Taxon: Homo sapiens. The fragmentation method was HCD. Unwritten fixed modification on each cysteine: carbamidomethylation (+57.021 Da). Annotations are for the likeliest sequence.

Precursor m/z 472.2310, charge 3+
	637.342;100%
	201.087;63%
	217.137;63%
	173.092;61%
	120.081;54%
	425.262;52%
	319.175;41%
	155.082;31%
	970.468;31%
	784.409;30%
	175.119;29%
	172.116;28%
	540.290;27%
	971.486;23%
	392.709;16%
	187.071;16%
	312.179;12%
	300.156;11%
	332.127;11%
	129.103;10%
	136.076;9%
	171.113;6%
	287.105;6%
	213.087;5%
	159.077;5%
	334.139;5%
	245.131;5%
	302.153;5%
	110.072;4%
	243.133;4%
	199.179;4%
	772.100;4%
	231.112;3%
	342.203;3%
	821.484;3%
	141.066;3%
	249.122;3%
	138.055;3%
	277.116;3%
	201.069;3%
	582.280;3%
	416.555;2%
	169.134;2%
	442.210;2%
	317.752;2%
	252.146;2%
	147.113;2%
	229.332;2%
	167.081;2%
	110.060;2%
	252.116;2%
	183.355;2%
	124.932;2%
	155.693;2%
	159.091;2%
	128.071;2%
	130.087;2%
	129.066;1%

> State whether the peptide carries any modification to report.
The answer is no.

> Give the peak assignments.
175.119 -> y1 +R | 312.179 -> y2 +H | 425.262 -> y3 +L | 540.290 -> y4 +D | 637.342 -> y5 +P | 319.175 -> y5²⁺ | 784.409 -> y6 +F | 392.709 -> y6²⁺ | 970.468 -> y8 +GE | 201.087 -> b2 +AE | 332.127 -> b3 +M | 173.092 -> a2 | 159.077 -> int. GE-CO | 171.113 -> int. IG | 187.071 -> int. GE | 213.087 -> int. PD | 217.137 -> int. MI-CO | 245.131 -> int. MI | 300.156 -> int. IGE | 302.153 -> int. MIG | 334.139 -> int. GEF | 110.072 -> immonium H | 120.081 -> immonium F

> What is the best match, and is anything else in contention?
AEMIGEFPDLHR (99%)

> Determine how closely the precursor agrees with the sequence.
The theoretical m/z is 472.2310, which gives an error of +0.1 ppm.

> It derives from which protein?
TraB domain-containing protein (TRABD, Q9H4I3), residues 242 to 253.

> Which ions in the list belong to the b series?
b2 and b3.